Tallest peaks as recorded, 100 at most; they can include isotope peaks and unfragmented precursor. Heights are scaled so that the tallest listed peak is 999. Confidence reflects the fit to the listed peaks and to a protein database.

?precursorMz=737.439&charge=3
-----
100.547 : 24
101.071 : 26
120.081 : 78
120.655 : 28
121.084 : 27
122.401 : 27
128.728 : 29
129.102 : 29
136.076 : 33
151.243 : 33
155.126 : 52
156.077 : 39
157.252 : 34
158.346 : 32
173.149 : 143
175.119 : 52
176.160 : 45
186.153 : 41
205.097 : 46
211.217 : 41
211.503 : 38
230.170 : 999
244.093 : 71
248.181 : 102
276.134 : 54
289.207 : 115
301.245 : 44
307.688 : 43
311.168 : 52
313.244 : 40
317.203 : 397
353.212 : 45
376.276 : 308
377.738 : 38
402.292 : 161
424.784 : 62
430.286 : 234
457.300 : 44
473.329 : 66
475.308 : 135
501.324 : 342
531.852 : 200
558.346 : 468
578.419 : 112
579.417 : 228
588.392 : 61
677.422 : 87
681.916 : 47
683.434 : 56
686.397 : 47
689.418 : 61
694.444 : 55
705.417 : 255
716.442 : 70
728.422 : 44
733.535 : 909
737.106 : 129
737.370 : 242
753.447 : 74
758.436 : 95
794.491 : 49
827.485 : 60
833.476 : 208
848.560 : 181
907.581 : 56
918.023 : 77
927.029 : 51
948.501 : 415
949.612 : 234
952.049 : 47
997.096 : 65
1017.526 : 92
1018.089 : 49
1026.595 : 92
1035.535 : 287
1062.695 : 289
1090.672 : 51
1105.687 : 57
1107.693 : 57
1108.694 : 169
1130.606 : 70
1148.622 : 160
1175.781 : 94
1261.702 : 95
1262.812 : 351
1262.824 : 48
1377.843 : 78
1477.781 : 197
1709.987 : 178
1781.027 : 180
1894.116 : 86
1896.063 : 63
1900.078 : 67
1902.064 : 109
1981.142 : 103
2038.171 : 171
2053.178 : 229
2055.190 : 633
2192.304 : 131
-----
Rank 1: (tmt)-SLAGFQDSILTDK(tmt)K(tmt) (99%)
Modifications: a TMT 6/10/11-plex tag on the N-terminus, a TMT 6/10/11-plex tag on K13 and a TMT 6/10/11-plex tag on K14
Monoisotopic mass: 2209.2927 Da
Explained intensity: 65%
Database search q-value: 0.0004
Order not shown by the fragments: none
Fragment matches: 376.276 -> y1 | 733.535 -> y2 | 848.560 -> y3 | 424.784 -> y3²⁺ | 949.612 -> y4 | 475.308 -> y4²⁺ | 1062.695 -> y5 | 531.852 -> y5²⁺ | 1175.781 -> y6 | 588.392 -> y6²⁺ | 1262.812 -> y7 | 1377.843 -> y8 | 689.418 -> y8²⁺ | 753.447 -> y9²⁺ | 1709.987 -> y11 | 1781.027 -> y12 | 1894.116 -> y13 | 317.203 -> b1 | 430.286 -> b2 | 501.324 -> b3 | 558.346 -> b4 | 705.417 -> b5 | 833.476 -> b6 | 948.501 -> b7 | 1035.535 -> b8 | 1148.622 -> b9 | 1261.702 -> b10 | 1477.781 -> b12 | 918.023 -> b13²⁺ | 1017.526 -> b8-H2O | 1130.606 -> b9-H2O | 289.207 -> a1 | 402.292 -> a2 | 473.329 -> a3 | 677.422 -> a5 | 205.097 -> GF internal | 244.093 -> QD internal | 276.134 -> FQ internal | 101.071 -> Q immonium | 120.081 -> F immonium | 230.170 -> whole tag

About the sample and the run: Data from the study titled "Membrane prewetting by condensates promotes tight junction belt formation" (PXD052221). Sample source (organism): Canis lupus familiaris. Recorded for this sample: strain: MDCK-II. The digesting enzyme was trypsin. The instrument was Orbitrap Fusion Lumos.